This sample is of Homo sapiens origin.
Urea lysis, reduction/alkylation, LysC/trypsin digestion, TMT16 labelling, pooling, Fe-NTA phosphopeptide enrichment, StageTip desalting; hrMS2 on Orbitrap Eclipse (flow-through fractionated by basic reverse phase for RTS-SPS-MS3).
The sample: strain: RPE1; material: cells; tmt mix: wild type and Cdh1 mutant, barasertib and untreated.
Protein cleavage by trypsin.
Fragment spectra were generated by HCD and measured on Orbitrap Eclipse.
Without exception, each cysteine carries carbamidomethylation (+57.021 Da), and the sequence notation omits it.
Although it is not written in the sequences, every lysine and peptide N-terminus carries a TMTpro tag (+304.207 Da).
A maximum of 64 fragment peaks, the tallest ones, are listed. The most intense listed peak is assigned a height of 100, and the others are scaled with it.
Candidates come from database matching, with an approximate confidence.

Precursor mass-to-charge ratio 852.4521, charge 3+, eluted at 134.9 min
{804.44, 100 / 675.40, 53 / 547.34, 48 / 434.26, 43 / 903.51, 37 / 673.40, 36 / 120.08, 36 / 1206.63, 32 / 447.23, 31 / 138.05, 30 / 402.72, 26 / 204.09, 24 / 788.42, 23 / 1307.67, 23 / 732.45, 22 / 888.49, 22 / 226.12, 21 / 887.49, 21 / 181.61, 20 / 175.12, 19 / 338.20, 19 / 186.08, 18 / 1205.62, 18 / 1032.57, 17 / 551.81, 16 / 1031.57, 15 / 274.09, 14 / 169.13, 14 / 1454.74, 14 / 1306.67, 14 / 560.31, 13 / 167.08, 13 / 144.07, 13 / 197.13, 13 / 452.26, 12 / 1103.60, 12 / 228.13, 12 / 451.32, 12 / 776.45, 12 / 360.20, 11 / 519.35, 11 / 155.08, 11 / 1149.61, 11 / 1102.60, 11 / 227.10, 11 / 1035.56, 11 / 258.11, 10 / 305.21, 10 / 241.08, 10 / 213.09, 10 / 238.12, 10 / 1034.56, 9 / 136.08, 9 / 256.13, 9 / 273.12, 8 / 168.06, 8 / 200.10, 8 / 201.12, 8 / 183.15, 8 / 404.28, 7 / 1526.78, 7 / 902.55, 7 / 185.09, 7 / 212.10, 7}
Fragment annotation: 175.12 is y1+; 360.20 is y3+; 447.23 is y4+; 560.31 is y5+; 673.40 is y6+; 788.42 is y7+; 887.49 is y8+; 1034.56 is y9+; 1205.62 is y11+; 1306.67 is y12+; 434.26 is b1+; 547.34 is b2+; 675.40 is b3+; 804.44 is b4+; 903.51 is b5+; 1031.57 is b6+; 1102.60 is b7+; 519.35 is a2+; 776.45 is a4+; 200.10 is internal-QA; 201.12 is internal-IS; 228.13 is internal-VQ; 258.11 is internal-QE; 273.12 is internal-TGN; 120.08 is immonium F; 305.21 is cleaved tag; 888.49 is y8+ isotope; 1032.57 is b6+ isotope; 1035.56 is y9+ isotope; 1103.60 is b7+ isotope
Putative peptide: EIQEVQAFTGNFVDLISGQR [0.99]
Calculated monoisotopic mass: 2554.3352 Da
Matched intensity: 58%
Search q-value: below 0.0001
Source protein: Microtubule-actin cross-linking factor 1, isoforms 1/2/3/4/5 (MACF1, Q9UPN3)
Residues: 2578-2597
Organism: Homo sapiens
Order taken from the database: G10-N11, G18-Q19